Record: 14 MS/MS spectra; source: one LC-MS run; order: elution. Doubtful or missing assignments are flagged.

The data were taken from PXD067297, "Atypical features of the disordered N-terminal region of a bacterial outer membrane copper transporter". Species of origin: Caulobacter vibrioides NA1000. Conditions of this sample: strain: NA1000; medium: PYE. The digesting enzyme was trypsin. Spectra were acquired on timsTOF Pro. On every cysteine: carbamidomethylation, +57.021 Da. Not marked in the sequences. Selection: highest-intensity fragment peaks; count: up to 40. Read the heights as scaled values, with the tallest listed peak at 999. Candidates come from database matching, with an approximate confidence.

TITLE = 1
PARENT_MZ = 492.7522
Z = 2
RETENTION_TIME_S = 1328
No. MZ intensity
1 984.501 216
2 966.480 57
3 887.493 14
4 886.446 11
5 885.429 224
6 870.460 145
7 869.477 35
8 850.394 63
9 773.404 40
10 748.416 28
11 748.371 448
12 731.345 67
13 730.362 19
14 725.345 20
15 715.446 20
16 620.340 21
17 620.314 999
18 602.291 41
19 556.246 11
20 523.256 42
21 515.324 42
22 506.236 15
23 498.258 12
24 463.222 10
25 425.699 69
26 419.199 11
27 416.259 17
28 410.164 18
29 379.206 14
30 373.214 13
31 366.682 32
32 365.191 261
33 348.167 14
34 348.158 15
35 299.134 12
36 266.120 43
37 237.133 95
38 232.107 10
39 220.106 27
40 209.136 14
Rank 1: VHQPSGGFR
How sure: confident
Other candidates: none found
Fragment matches: 620.31 y6, 748.37 y7, 365.19 b3, 885.43 y8, 984.50 precursor, 237.13 b2, 731.35 y7-NH3, 523.26 y5, 602.29 y6-H2O, 730.36 y7-H2O, 506.24 y5-NH3, 348.17 b3-NH3, 379.21 y3, 209.14 a2, 299.13 internal PSGG, 419.20 y4-NH3

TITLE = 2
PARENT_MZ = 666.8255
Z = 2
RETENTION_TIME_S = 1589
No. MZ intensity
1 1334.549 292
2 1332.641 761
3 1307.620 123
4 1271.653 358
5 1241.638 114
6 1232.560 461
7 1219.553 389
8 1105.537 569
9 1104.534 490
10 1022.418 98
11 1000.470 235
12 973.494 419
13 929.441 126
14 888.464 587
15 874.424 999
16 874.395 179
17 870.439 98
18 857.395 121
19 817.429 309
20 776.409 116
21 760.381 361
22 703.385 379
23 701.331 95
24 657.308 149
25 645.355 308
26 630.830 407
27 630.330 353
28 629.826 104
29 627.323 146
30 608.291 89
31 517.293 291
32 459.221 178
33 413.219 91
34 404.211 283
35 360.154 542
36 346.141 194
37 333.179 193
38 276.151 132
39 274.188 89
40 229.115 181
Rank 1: IDMVNDQLAGKE
How sure: confident
Other candidates: none found
Fragment matches: 874.42 y8, 1332.64 precursor, 1105.54 y10 iso1, 360.15 b3, 1104.53 y10, 973.49 y9, 1219.55 y11, 760.38 y7, 645.36 y6, 517.29 y5, 404.21 y4, 1000.47 b9, 346.14 internal DMV, 333.18 y3, 229.12 b2, 459.22 b4, 276.15 y2, 929.44 b8, 857.40 y8-NH3

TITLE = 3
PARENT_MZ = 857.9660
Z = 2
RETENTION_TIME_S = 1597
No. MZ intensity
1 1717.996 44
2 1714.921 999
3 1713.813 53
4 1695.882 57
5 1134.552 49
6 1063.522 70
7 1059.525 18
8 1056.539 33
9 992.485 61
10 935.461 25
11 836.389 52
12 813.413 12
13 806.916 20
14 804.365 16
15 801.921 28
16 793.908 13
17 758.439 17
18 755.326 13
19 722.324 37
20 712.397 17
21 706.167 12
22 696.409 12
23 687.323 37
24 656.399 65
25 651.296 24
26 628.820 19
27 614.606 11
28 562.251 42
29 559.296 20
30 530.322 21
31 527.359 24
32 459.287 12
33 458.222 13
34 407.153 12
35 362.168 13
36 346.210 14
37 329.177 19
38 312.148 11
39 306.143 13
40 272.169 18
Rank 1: LKTALEGEDVEAIQAK
How sure: probable
Other candidates: none found
Fragment matches: 1714.92 precursor, 656.40 b6, 1056.54 b10, 527.36 b5, 530.32 y5, 329.18 y3-NH3, 628.82 b12++, 1059.53 y10, 758.44 y7, 346.21 y3, 459.29 y4

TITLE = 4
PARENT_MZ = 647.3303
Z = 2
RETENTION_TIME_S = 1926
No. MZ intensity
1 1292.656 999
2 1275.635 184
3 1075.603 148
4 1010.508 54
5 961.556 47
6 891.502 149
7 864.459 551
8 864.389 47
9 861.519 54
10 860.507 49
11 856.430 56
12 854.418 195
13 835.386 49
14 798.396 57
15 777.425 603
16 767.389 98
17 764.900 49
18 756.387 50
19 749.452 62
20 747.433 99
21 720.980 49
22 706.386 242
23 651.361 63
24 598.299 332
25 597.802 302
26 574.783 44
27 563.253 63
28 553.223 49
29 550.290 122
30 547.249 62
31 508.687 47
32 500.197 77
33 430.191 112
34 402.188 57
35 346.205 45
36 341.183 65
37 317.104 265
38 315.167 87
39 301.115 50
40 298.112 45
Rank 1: SDNLSAGVVFQ[Deamidated]R
How sure: likely
Other candidates: none found
Fragment matches: 777.43 y7, 864.46 y8, 317.10 b3, 706.39 y6, 550.29 y4, 430.19 b4, 315.17 internal NLS, 500.20 b5-NH3

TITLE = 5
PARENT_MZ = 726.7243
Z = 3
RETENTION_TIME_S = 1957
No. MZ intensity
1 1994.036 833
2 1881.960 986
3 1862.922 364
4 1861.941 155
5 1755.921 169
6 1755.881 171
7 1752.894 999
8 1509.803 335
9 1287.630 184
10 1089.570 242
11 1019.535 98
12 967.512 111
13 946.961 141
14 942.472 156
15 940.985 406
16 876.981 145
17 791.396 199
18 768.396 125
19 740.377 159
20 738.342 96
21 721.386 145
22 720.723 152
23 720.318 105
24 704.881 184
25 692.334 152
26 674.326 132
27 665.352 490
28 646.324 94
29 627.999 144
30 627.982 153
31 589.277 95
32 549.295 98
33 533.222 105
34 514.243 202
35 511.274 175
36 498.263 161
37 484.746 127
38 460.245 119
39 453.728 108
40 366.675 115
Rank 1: ALIQGADTLVTQGAVQSNHVR
How sure: likely
Other candidates: none found
Fragment matches: 1752.89 y17, 1994.04 y19, 665.35 y19+++, 940.99 y18++, 1862.92 y18-H2O, 1509.80 y14, 704.88 y13++, 740.38 y6, 720.72 precursor-H2O+++, 967.51 y9

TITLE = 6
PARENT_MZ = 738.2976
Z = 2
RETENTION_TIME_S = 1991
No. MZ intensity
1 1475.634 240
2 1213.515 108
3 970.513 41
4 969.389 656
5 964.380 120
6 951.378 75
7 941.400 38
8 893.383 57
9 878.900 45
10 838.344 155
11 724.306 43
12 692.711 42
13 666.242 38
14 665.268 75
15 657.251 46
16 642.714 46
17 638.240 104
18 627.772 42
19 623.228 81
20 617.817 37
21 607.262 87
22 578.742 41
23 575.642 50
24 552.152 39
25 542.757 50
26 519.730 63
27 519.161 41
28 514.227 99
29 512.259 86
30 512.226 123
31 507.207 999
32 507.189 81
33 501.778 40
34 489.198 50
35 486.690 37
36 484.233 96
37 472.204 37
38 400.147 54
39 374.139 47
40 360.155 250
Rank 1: CTHIPDNMPFDE
How sure: probable
Other candidates: none found
Fragment matches: 507.21 y4, 969.39 b8, 360.16 internal PFD, 838.34 b7, 512.23 b4, 964.38 y8, 1213.52 b10, 638.24 y5, 484.23 a4, 607.26 b10++, 951.38 b8-H2O, 489.20 y4-H2O, 724.31 b6, 941.40 a8

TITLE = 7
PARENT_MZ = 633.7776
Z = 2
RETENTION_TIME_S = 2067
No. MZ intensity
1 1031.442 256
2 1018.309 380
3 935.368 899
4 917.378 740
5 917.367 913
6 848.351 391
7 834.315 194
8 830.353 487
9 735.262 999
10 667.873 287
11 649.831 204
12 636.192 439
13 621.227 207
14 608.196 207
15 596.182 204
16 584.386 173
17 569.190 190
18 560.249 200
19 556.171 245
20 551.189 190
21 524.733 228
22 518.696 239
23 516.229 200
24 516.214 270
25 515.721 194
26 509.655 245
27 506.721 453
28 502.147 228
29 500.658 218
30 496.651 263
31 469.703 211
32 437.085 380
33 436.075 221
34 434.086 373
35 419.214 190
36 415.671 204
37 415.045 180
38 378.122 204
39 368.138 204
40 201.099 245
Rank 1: DM[Oxidation]NSDGVISLAE
How sure: likely
Other candidates: none found
Fragment matches: 735.26 b7, 917.37 b9-H2O, 935.37 b9, 636.19 b6, 848.35 b8, 1031.44 b10-NH3, 608.20 a6, 419.21 y4

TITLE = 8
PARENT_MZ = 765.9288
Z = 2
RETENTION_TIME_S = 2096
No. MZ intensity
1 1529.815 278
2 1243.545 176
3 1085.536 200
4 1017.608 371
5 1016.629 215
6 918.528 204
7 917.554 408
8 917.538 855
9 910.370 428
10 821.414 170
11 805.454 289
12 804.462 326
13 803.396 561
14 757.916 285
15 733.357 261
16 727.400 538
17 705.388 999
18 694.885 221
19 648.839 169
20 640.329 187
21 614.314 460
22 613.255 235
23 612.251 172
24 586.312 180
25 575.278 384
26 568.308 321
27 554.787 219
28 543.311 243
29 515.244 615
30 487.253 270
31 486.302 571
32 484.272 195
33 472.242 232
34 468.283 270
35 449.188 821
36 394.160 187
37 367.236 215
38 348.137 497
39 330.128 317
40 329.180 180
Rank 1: AATGDVVLVTSTGIAR
How sure: probable
Other candidates: none found
Fragment matches: 705.39 y7, 917.54 y9, 515.24 b6, 727.40 b8, 614.31 b7, 804.46 y8, 487.25 a6, 694.89 y14++

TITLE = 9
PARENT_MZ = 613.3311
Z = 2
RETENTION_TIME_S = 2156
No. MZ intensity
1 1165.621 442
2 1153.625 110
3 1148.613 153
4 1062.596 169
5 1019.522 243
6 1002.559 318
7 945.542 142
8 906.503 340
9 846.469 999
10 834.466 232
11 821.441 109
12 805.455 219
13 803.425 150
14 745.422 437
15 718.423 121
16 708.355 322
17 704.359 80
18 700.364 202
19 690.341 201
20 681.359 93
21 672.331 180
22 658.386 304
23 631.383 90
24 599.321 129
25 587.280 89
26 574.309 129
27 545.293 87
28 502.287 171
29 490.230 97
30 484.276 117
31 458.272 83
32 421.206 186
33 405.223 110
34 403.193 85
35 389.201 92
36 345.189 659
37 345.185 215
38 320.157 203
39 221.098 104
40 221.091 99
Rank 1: IYGSSLSPFVR
How sure: likely
Other candidates: none found
Fragment matches: 708.36 b7, 805.46 y7, 690.34 b7-H2O, 421.21 b4, 718.42 y6, 490.23 b5-H2O, 403.19 b4-H2O

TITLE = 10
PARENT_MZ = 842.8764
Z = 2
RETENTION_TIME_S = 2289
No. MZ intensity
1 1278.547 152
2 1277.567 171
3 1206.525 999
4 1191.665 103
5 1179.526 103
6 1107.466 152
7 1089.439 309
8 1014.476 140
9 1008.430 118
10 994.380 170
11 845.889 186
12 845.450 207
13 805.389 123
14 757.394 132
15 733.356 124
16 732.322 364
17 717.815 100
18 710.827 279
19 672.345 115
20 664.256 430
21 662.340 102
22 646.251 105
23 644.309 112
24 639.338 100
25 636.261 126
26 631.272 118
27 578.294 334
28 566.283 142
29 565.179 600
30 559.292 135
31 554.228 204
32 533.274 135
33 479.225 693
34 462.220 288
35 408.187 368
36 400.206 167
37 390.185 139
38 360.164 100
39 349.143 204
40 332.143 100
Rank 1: NYDGDVQSDIVAQGFG
How sure: probable
Other candidates: none found
Fragment matches: 1206.53 b11, 479.23 y5, 565.18 b5, 664.26 b6, 408.19 y4, 578.29 y6, 1089.44 b10-H2O, 1277.57 b12, 994.38 b9, 1107.47 b10, 636.26 a6, 646.25 b6-H2O

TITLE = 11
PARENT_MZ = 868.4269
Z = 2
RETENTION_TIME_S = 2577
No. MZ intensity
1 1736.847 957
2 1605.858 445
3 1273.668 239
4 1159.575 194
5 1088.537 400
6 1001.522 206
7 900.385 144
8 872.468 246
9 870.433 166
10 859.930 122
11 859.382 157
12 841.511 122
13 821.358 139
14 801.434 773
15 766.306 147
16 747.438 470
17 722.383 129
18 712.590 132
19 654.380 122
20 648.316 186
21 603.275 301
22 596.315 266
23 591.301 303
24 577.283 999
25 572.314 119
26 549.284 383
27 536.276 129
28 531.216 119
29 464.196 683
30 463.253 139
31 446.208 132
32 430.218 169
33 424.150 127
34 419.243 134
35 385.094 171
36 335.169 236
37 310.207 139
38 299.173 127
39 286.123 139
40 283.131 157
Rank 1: FGGAMLASEAPIELSDK
How sure: possible
Other candidates: FGGAMLASEAPIEISDK (possible)
These differ only by I and L, which have the same mass.
Fragment matches for the leading candidate: 577.28 b6, 801.43 y7, 464.20 b5, 1088.54 y10, 549.28 a6, 591.30 y5, 872.47 y8, 1001.52 y9, 1159.58 y11, 648.32 b7, 859.93 precursor-NH3++

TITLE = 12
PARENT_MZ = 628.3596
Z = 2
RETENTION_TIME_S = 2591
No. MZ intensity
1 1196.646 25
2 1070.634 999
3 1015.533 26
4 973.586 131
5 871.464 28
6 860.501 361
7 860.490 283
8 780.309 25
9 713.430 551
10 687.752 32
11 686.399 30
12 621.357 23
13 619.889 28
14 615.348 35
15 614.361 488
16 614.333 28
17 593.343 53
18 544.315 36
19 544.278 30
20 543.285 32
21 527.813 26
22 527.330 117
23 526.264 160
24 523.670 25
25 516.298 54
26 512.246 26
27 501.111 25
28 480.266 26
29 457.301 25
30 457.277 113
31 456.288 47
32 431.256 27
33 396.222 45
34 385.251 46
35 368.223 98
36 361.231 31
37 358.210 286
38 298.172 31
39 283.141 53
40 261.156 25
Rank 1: ANPLFVSAALPR
How sure: confident
Other candidates: none found
Fragment matches: 1070.63 y10, 713.43 y7, 614.36 y6, 860.50 y8, 358.21 internal PLF, 526.26 b5-NH3, 973.59 y9, 527.33 y5, 457.28 internal PLFV, 368.22 y3-NH3, 283.14 b3, 456.29 y4, 385.25 y3, 396.22 b4, 544.32 internal PLFVS, 615.35 internal PLFVSA, 543.29 b5, 871.46 b9

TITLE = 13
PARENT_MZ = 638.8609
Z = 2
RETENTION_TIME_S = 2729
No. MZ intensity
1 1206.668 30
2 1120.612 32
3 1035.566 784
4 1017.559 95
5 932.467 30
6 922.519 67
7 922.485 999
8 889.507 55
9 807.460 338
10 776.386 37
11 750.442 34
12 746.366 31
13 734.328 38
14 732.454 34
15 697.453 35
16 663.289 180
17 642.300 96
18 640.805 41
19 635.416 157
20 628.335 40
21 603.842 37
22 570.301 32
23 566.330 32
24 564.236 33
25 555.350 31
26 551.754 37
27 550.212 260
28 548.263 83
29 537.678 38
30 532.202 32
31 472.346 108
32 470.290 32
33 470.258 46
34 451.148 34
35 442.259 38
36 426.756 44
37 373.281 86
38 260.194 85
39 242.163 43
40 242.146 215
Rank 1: AGILDGDYVIIK
How sure: confident
Other candidates: none found
Fragment matches: 922.49 y8, 1035.57 y9, 807.46 y7, 242.15 b3, 635.42 y5, 472.35 y4, 642.30 b7, 1017.56 y9-H2O, 373.28 y3, 260.19 y2, 470.26 b5, 750.44 y6, 566.33 y10-NH3++

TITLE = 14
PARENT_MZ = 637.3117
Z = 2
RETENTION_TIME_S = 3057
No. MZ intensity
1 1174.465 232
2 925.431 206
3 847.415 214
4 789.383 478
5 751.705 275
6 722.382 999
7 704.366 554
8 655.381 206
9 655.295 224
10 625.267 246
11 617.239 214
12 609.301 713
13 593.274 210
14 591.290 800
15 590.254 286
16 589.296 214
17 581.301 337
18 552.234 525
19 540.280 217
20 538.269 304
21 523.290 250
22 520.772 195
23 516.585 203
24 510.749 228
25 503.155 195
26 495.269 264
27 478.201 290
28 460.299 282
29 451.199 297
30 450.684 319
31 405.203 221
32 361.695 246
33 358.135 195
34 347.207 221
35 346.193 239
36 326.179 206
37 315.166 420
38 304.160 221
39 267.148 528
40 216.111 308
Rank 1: FFNSIIMTTAE
How sure: possible
Other candidates: none found
Fragment matches: 722.38 b6, 591.29 b5-H2O, 609.30 b5, 704.37 b6-H2O, 267.15 a2, 552.23 y5, 315.17 internal NSI, 478.20 b4-H2O, 847.42 y8-H2O